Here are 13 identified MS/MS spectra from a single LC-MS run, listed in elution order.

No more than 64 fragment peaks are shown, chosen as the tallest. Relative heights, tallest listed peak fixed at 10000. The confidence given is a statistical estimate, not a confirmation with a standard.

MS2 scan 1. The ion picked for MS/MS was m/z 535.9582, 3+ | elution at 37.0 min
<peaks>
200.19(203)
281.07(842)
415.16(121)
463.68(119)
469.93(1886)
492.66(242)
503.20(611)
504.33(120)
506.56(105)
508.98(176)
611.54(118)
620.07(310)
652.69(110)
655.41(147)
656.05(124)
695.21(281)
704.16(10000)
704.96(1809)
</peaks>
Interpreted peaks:
| m/z | ion |
|---|---|
| 620.07 | y11++ |
| 704.16 | y13++ |
| 469.93 | y13+++ |
| 200.19 | b2 |
| 655.41 | b7 |
ID: AKPAGETATFKITDR (prob. 90%)

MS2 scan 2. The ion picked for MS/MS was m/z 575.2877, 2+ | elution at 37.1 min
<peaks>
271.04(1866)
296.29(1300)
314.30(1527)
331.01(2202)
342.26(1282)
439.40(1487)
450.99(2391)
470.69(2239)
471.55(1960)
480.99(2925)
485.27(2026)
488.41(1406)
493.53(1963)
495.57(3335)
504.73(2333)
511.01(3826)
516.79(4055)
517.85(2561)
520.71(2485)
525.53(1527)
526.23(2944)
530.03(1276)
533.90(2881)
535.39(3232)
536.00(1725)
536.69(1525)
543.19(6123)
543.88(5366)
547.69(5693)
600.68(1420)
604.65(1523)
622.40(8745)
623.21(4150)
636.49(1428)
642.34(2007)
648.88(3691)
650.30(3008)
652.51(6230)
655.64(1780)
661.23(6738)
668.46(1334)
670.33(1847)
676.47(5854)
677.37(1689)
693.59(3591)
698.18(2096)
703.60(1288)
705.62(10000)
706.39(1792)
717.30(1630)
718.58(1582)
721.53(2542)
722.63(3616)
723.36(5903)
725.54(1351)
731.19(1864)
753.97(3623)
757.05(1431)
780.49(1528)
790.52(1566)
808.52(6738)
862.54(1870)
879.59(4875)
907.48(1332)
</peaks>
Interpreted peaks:
| m/z | ion |
|---|---|
| 535.39 | y5 |
| 622.40 | y6 |
| 721.53 | y7 |
| 808.52 | y8 |
| 879.59 | y9 |
| 271.04 | b3 |
| 342.26 | b4 |
| 790.52 | y8-H2O |
| 862.54 | y9-NH3 |
| 314.30 | a4 |
| 623.21 | y6 isotope |
ID: GNVASVSMTGAR (prob. 90%)

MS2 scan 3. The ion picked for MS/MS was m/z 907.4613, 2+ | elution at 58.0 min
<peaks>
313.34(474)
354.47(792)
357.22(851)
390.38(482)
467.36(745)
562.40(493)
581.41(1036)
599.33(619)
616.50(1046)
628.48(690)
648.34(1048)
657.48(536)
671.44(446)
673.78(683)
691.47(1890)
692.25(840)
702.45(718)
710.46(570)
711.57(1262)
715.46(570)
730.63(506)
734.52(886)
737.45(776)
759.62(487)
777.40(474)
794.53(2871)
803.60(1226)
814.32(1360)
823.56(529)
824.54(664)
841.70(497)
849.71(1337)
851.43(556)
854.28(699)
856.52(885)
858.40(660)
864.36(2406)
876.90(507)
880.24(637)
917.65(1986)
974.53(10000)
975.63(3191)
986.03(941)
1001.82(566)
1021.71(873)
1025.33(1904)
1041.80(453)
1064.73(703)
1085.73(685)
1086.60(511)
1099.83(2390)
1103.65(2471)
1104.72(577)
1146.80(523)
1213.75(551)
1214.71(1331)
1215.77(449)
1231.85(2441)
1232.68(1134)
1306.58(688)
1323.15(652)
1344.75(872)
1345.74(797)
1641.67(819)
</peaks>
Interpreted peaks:
| m/z | ion |
|---|---|
| 562.40 | y4 |
| 691.47 | y5 |
| 917.65 | y7 |
| 974.53 | y8 |
| 1103.65 | y9 |
| 1231.85 | y10 |
| 616.50 | y10++ |
| 1344.75 | y11 |
| 737.45 | y12++ |
| 794.53 | y13++ |
| 711.57 | b6 |
| 1085.73 | y9-H2O |
| 1213.75 | y10-H2O |
| 1214.71 | y10-NH3 |
| 823.56 | b7-NH3 |
| 313.34 | a3 |
| 975.63 | y8 isotope |
| 1104.72 | y9 isotope |
| 1215.77 | y10-NH3 isotope |
| 1232.68 | y10 isotope |
| 1345.74 | y11 isotope |
ID: LINELQEGPEEMQKR (prob. 99%)

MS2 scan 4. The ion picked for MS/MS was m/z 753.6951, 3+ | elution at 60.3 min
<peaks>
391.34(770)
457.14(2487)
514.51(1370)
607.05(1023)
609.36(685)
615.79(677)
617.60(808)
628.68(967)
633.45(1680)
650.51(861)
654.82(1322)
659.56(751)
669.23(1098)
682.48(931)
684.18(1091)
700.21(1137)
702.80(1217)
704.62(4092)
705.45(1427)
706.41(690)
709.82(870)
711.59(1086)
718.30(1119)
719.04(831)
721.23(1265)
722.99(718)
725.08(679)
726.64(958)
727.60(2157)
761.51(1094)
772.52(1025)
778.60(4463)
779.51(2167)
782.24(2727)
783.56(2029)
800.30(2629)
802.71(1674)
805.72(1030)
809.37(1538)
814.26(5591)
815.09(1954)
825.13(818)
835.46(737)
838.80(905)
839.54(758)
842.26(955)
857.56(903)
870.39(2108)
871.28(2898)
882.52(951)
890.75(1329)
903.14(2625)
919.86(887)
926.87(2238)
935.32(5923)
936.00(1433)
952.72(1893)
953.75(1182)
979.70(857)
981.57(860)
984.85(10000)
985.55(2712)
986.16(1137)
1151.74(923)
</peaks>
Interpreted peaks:
| m/z | ion |
|---|---|
| 778.60 | y14++ |
| 814.26 | y15++ |
| 870.39 | y16++ |
| 935.32 | y17++ |
| 984.85 | y18++ |
| 391.34 | b3 |
| 704.62 | b6 |
| 761.51 | b7 |
| 659.56 | y12-H2O++ |
| 633.45 | b5 or b11-H2O++ |
| 705.45 | b6 isotope |
ID: YKVELAGYEDDEGGARAM(ox)LR (prob. 90%)

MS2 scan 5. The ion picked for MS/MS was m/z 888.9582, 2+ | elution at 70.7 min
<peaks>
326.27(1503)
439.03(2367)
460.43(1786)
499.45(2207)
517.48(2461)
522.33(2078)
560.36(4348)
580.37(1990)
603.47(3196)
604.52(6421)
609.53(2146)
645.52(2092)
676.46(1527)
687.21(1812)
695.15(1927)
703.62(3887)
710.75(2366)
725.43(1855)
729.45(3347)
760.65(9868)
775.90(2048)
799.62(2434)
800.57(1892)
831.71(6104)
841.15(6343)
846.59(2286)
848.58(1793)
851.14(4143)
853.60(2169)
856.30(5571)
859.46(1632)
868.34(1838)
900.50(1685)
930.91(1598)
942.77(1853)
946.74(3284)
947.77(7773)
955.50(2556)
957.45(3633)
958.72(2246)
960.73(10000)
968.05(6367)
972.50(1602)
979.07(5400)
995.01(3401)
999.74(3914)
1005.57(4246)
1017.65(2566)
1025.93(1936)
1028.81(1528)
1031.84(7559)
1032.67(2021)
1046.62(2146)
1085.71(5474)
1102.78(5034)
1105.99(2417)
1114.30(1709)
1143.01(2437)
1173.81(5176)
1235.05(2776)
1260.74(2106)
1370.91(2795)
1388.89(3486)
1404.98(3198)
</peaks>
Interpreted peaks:
| m/z | ion |
|---|---|
| 460.43 | y4 |
| 517.48 | y5 |
| 604.52 | y6 |
| 703.62 | y7 |
| 760.65 | y8 |
| 831.71 | y9 |
| 960.73 | y10 |
| 1031.84 | y11 |
| 1102.78 | y12 |
| 946.74 | b10 |
| 1017.65 | b11 |
| 1173.81 | b13 |
| 1260.74 | b14 |
| 1388.89 | b16 |
| 499.45 | y5-H2O |
| 799.62 | b9-H2O |
| 1370.91 | b16-H2O |
| 1032.67 | y11 isotope |
ID: NTSASTLAAEAGVSGATIR (prob. 99%)

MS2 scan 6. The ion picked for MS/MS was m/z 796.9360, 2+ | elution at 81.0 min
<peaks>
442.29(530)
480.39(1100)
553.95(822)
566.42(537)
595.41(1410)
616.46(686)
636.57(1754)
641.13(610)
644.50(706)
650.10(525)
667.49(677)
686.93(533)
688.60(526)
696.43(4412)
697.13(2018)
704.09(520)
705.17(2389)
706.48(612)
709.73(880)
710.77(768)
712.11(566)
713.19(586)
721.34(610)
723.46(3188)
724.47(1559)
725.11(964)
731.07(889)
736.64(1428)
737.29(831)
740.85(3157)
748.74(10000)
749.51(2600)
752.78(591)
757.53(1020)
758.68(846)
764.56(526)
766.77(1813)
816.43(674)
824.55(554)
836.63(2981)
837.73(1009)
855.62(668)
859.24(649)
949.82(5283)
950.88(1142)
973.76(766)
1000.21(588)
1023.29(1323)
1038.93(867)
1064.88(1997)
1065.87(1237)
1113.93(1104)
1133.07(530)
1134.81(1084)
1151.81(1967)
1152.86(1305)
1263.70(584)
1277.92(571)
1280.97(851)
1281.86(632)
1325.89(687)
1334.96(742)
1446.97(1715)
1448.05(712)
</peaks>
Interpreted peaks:
| m/z | ion |
|---|---|
| 480.39 | y4 |
| 636.57 | y5 |
| 723.46 | y6 |
| 836.63 | y7 |
| 949.82 | y8 |
| 1064.88 | y9 |
| 1151.81 | y10 |
| 1280.97 | y11 |
| 641.13 | y11++ |
| 705.17 | y12++ |
| 740.85 | y13++ |
| 442.29 | b4 |
| 644.50 | b6 |
| 757.53 | b7 |
| 667.49 | b12++ |
| 1446.97 | b13 |
| 706.48 | y6-NH3 |
| 1134.81 | y10-NH3 |
| 616.46 | a6 |
| 724.47 | y6 isotope |
| 837.73 | y7 isotope |
| 950.88 | y8 isotope |
| 1065.87 | y9 isotope |
| 1152.86 | y10 isotope |
| 1281.86 | y11 isotope |
| 1448.05 | b13 isotope |
ID: IAQESDLLSRYGLK (prob. 99%)

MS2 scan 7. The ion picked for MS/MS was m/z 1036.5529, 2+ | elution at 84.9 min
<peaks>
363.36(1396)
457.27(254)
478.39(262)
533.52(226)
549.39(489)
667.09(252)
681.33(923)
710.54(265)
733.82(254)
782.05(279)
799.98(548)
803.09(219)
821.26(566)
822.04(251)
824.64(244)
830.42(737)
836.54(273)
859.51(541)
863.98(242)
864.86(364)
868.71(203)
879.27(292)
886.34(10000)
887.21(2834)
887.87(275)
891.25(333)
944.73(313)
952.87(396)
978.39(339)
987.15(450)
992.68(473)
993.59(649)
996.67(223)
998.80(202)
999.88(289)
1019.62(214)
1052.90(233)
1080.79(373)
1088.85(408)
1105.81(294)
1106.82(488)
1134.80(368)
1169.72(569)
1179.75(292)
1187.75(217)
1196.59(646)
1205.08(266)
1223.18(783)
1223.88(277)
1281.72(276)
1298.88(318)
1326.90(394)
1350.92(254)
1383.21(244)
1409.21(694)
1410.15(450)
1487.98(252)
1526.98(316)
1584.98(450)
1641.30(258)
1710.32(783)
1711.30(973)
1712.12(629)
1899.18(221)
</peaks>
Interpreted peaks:
| m/z | ion |
|---|---|
| 363.36 | y3 |
| 478.39 | y4 |
| 992.68 | y10 |
| 1105.81 | y11 |
| 681.33 | y13++ |
| 886.34 | y17++ |
| 987.15 | y19++ |
| 868.71 | b8 |
| 1080.79 | b10 |
| 1281.72 | b13 |
| 1187.75 | y12-NH3 |
ID: VSDLPAERVIGSGTVLDTSR (prob. 99%)

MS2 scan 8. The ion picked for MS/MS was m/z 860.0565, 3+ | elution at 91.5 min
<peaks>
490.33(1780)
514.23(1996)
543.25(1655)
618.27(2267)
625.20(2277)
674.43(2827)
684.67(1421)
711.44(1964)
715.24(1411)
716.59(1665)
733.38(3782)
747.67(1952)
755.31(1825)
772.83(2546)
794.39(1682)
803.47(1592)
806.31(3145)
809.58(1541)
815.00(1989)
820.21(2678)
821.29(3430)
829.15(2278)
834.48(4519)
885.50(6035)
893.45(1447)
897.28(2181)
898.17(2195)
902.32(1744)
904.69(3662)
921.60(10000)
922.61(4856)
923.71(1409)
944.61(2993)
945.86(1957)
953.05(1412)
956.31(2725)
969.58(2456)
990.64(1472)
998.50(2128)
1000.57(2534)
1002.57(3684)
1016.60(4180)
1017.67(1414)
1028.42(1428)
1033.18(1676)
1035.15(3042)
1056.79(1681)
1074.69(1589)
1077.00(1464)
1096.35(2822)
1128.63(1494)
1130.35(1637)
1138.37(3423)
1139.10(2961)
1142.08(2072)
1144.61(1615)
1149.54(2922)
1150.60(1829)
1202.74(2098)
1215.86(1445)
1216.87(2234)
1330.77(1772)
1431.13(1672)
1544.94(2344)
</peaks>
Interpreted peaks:
| m/z | ion |
|---|---|
| 490.33 | y3 |
| 618.27 | y4 |
| 733.38 | y5 |
| 834.48 | y6 |
| 921.60 | y7 |
| 1149.54 | y9 |
| 625.20 | y10++ |
| 953.05 | y17++ |
| 674.43 | b6 |
| 803.47 | b7 |
| 1016.60 | b9 |
| 1144.61 | b11 |
| 1215.86 | b12 |
| 1330.77 | b13 |
| 1138.37 | b21++ |
| 1202.74 | b22++ |
| 998.50 | b9-H2O |
| 922.61 | y7 isotope |
| 1017.67 | b9 isotope |
| 1150.60 | y9 isotope |
ID: TTDQLDENVGAADVDISTDQWER (prob. 99%)

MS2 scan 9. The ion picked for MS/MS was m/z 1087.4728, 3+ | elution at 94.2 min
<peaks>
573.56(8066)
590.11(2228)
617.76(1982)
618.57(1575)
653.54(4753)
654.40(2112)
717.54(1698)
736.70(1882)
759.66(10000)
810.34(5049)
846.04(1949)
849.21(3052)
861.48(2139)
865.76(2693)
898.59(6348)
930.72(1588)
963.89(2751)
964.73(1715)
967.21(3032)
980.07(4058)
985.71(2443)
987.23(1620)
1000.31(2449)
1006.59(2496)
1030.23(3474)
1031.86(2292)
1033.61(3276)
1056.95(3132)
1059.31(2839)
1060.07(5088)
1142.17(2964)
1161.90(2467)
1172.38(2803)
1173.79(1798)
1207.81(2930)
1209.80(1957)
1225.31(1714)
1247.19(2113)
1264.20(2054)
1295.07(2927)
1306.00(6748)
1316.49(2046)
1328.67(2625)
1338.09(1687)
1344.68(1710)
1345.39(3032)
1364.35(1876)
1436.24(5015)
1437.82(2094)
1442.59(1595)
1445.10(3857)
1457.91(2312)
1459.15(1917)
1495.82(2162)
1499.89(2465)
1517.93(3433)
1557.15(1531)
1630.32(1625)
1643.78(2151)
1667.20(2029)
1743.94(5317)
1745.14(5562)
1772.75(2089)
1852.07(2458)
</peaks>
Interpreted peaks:
| m/z | ion |
|---|---|
| 573.56 | y5 |
| 736.70 | y6 |
| 865.76 | y7 |
| 1306.00 | y11 |
| 653.54 | y11++ |
| 1517.93 | y13 |
| 759.66 | y13++ |
| 810.34 | y14++ |
| 1445.10 | y25++ |
| 963.89 | y25+++ |
| 1495.82 | b13 |
| 1743.94 | b15 |
| 1344.68 | b23++ |
| 1499.89 | y13-H2O |
| 898.59 | b8-H2O |
ID: (ac)-SNEPTDTEPTHDEFTPDPDEVEYPSTLR (prob. 90%)

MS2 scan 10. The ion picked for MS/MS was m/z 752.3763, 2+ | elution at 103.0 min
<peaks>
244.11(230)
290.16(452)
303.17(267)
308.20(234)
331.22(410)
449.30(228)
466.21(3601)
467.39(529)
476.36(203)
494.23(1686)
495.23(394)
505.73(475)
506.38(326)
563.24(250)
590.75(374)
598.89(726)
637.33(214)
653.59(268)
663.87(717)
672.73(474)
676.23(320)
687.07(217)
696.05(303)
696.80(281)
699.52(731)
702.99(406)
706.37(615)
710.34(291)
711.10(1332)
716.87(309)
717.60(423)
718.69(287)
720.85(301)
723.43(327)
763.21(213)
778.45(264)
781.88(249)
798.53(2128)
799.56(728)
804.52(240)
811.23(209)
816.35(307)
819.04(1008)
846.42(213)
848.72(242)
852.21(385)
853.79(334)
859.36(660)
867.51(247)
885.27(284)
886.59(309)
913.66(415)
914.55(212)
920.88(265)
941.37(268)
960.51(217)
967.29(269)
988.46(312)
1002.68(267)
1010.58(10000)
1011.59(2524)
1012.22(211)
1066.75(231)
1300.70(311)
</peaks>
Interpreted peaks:
| m/z | ion |
|---|---|
| 303.17 | y3 |
| 798.53 | y8 |
| 913.66 | y9 |
| 1010.58 | y10 |
| 598.89 | y11++ |
| 308.20 | b3 |
| 494.23 | b4 |
| 706.37 | b6 |
| 1300.70 | b12 |
| 290.16 | b3-H2O |
| 476.36 | b4-H2O |
| 466.21 | a4 |
| 563.24 | a5 |
| 495.23 | b4 isotope |
| 799.56 | y8 isotope |
| 914.55 | y9 isotope |
| 1011.59 | y10 isotope |
ID: YSGWPDPGELVVGK (prob. 90%)

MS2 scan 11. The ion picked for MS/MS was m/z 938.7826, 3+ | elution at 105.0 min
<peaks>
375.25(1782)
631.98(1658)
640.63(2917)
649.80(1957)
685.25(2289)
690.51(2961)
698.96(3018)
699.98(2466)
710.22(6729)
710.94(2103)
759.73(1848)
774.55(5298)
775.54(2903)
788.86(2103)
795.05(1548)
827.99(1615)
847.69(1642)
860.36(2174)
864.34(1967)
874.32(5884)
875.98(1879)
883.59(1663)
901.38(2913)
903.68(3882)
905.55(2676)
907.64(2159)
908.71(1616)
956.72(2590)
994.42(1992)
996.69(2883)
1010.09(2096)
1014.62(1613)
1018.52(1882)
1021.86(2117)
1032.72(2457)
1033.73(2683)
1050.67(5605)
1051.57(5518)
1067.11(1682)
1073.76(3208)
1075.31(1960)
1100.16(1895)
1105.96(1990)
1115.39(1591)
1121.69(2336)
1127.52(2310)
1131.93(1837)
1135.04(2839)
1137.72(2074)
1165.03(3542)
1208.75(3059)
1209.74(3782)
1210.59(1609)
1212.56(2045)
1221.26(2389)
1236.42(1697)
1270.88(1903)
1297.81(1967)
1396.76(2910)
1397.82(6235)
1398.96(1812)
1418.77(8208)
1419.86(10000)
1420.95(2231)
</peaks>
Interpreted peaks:
| m/z | ion |
|---|---|
| 375.25 | y3 |
| 774.55 | y7 |
| 903.68 | y8 |
| 1050.67 | y9 |
| 1121.69 | y10 |
| 1208.75 | y11 |
| 1418.77 | y13 |
| 710.22 | y13++ |
| 759.73 | y14++ |
| 1297.81 | b11 |
| 1396.76 | b12 |
| 698.96 | b12++ |
| 956.72 | b17++ |
| 795.05 | b14-H2O++ |
| 874.32 | b16-H2O++ |
| 847.69 | b15++ or b7 |
| 775.54 | y7 isotope |
ID: QVRFNSDDATYVPISAFEGDNIAER (prob. 90%)

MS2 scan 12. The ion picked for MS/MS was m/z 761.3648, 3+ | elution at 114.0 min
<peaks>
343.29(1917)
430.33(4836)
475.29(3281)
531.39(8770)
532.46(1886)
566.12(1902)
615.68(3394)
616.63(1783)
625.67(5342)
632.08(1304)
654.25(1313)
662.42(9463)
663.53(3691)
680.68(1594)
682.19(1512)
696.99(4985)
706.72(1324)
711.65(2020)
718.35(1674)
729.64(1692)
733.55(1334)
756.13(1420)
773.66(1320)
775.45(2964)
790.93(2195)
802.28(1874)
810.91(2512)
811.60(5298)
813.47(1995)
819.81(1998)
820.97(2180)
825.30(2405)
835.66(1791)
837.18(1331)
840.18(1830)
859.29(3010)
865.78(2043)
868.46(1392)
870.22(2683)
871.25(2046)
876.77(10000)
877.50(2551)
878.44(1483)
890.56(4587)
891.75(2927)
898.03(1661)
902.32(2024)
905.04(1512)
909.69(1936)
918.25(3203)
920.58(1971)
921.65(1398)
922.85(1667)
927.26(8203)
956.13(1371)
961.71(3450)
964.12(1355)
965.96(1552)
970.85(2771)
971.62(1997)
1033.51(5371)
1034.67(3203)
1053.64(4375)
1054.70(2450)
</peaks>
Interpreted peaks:
| m/z | ion |
|---|---|
| 343.29 | y3 |
| 430.33 | y4 |
| 531.39 | y5 |
| 662.42 | y6 |
| 775.45 | y7 |
| 890.56 | y8 |
| 1053.64 | y9 |
| 625.67 | y11++ |
| 682.19 | y12++ |
| 1033.51 | b9 |
| 566.12 | b10++ |
| 615.68 | b11++ |
| 696.99 | b12++ |
| 810.91 | b14++ |
| 876.77 | b15++ |
| 927.26 | b16++ |
| 970.85 | b17++ |
| 961.71 | b17-H2O++ |
| 532.46 | y5 isotope |
| 663.53 | y6 isotope |
| 891.75 | y8 isotope |
| 1034.67 | b9 isotope |
ID: GDTDRM(ox)LDLPVYDLMTSPAR (prob. 99%)

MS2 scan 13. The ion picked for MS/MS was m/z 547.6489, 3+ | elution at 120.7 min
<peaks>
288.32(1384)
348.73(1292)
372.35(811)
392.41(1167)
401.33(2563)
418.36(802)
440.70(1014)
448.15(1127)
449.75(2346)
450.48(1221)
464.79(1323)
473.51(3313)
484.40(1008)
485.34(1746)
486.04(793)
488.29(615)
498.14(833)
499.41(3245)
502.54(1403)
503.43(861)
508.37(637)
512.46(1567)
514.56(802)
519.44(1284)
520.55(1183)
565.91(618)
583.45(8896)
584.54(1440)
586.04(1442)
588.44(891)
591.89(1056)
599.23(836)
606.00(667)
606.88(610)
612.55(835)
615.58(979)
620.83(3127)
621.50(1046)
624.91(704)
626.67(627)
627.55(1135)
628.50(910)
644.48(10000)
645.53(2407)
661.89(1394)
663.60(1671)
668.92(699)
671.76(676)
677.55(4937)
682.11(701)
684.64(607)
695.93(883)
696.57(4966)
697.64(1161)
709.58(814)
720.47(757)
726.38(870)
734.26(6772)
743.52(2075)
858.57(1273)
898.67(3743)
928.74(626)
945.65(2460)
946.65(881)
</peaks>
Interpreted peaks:
| m/z | ion |
|---|---|
| 288.32 | y2 |
| 401.33 | y3 |
| 644.48 | y5 |
| 743.52 | y6 |
| 372.35 | y6++ |
| 858.57 | y7 |
| 945.65 | y8 |
| 473.51 | y8++ |
| 484.40 | b4 |
| 583.45 | b5 |
| 696.57 | b6 |
| 392.41 | b7++ |
| 898.67 | b8 |
| 499.41 | b9++ |
| 620.83 | b11++ |
| 677.55 | b12++ |
| 734.26 | b13++ |
| 512.46 | y4-H2O |
| 584.54 | b5 isotope |
| 645.53 | y5 isotope |
| 697.64 | b6 isotope |
| 946.65 | y8 isotope |
ID: RLVDVISDVNELIR (prob. 99%)

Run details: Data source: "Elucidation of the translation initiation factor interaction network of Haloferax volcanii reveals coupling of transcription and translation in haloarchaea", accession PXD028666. Taxon: Haloferax volcanii. Conditions of this sample: material: cytoplasmic extract, nickel affinity eluate; extract: His6-tag co-affinity isolation, tryptic digest. Protease used: trypsin. Note that the data were acquired on LTQ Orbitrap Velos with CID fragmentation. Fragment m/z values are accurate only to about 0.5.